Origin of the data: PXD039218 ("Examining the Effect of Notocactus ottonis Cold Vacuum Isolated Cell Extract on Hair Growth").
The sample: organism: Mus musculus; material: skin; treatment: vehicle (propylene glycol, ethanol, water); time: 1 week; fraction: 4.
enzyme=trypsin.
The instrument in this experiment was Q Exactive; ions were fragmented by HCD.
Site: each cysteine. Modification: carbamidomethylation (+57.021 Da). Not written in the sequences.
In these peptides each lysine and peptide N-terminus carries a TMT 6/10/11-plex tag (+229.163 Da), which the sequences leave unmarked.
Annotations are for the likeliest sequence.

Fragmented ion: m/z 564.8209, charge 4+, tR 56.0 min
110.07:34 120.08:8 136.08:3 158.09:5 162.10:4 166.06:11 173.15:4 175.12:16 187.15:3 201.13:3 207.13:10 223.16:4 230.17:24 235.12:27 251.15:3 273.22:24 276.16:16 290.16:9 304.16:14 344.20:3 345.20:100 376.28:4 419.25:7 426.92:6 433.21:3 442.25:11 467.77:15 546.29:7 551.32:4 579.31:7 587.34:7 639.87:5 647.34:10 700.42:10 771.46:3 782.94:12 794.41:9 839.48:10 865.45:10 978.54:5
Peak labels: 110.07 [imm(H)], 120.08 [imm(F)], 158.09 [y1-NH3], 175.12 [y1], 207.13 [internal PH-CO], 223.16 [internal HL-CO], 230.17 [tag ion], 235.12 [internal PH], 251.15 [internal HL], 290.16 [b3^2], 304.16 [y2], 345.20 [b1], 426.92 [b7^3], 433.21 [y3], 442.25 [b2], 546.29 [y4], 551.32 [a3], 579.31 [b3], 587.34 [internal NKD], 639.87 [b7^2], 647.34 [y5], 700.42 [internal LNKD], 782.94 [y11^2], 794.41 [y6], 839.48 [y12^2], 865.45 [y7], 978.54 [y8]
First choice: DPHLNKDLAFTLEER (firm, 99%)
Elemental formula: C95[13C]8H164N24[15N]2O30
Error: +10.1 ppm
Matched intensity: 79%
Backbone bonds with an ion: 12 of 14
Source protein: NADP-dependent malic enzyme (Me1, P06801)
Protein positions: 21-35
Measured neutral mass: 2255.254 Da